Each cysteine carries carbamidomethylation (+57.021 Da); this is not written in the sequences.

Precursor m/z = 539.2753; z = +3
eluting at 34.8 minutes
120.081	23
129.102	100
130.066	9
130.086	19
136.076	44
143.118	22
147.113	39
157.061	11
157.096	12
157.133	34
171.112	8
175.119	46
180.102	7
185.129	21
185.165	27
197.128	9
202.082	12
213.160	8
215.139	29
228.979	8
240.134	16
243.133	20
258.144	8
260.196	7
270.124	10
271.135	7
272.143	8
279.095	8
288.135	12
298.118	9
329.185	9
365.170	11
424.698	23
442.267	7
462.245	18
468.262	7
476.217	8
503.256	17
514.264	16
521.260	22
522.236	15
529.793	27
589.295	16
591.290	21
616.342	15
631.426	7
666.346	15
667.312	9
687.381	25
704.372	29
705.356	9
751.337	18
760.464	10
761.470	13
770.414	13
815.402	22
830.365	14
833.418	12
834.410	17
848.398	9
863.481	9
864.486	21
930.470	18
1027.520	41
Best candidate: LAEKM(+15.99)PPELETWR
Confidence: secure
Mods: oxidation on M5 | Precursor error: -2.2 ppm | Bond coverage: 9 of 12 | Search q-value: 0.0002 | Neutral mass: 1614.804 Da | Stretches of unproven order: L1-A2, E3-K4, T11-W12
Annotated peaks: {"175.12": "y1", "462.25": "y3", "591.29": "y4", "704.37": "y5", "833.42": "y6", "930.47": "y7", "1027.52": "y8", "514.26": "y8^2", "185.13": "b2", "442.27": "b4", "589.30": "b5", "815.40": "y6-H2O", "157.13": "a2", "329.19": "int(AEK)", "476.22": "int(AEKM(+15.99))"}

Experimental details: Sample conditions: organism: Metallosphaera javensis and Candidatus Micrarchaeota ARM-1; material: whole cells; treatment: co-culture with symbiont ARM-1. Enzymatic digestion was performed using trypsin. Measured on Orbitrap Exploris 480 (HCD).